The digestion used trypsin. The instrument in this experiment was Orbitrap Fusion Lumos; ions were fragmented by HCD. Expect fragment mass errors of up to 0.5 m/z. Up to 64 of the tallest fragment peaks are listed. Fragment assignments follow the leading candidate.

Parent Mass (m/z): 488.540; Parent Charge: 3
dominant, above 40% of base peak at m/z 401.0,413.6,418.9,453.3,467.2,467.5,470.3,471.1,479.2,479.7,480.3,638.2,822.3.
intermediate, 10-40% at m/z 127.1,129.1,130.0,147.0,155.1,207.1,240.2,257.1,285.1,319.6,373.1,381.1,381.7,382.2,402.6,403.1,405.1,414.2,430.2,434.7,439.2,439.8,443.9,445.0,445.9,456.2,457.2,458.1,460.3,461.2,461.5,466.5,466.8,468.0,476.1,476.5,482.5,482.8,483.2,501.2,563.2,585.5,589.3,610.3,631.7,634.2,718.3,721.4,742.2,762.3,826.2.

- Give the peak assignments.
  129.1 [y1-H2O], 147.0 [y1], 257.1 [a2], 285.1 [b2], 319.6 [b5²⁺], 413.6 [y7²⁺], 501.2 [b4], 638.2 [b5], 822.3 [b7], 826.2 [y7]

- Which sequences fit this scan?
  {"HFSEHPSM[+15.9949]SNM[+15.9949]K": "99%"}

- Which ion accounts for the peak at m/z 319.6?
  The peak at m/z 319.6 comes from b5²⁺, that is, the first 5 residues (HFSEH), charge 2+.

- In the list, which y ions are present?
  y1 and y7.